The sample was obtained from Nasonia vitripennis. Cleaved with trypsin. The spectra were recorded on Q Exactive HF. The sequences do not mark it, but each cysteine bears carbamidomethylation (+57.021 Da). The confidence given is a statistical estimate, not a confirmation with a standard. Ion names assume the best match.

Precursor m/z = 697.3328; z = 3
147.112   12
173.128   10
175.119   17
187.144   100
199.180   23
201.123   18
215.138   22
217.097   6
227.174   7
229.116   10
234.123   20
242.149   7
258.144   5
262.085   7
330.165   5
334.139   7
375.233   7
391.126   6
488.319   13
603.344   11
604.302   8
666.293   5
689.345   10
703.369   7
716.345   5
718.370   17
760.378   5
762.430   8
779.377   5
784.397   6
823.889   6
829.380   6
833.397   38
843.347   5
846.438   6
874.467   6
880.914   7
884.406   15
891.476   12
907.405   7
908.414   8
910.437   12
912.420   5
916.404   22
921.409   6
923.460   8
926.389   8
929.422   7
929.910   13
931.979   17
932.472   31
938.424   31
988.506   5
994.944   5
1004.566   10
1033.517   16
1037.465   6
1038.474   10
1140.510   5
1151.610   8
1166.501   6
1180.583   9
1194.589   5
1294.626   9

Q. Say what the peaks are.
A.
* 175.119 = y1+
* 375.233 = y3+
* 488.319 = y4+
* 603.344 = y5+
* 718.370 = y6+
* 833.397 = y7+
* 932.472 = y8+
* 1033.517 = y9+
* 1180.583 = y10+
* 1294.626 = y11+
* 716.345 = y12++
* 880.914 = y15++
* 938.424 = y16++
* 215.138 = b2+
* 330.165 = b3+
* 929.422 = y16-H2O++
* 929.910 = y16-NH3++
* 1140.510 = b10-H2O+
* 187.144 = a2+
* 173.128 = int(TV-CO)
* 201.123 = int(TV)
* 229.116 = int(LD)

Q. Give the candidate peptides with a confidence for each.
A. TLDSQNHNFTVDDDITVR
P(correct): 0.99

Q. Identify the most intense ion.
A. Assignment for m/z 187.144: a2+, i.e. the first 2 residues (TL), charge 1+, minus CO.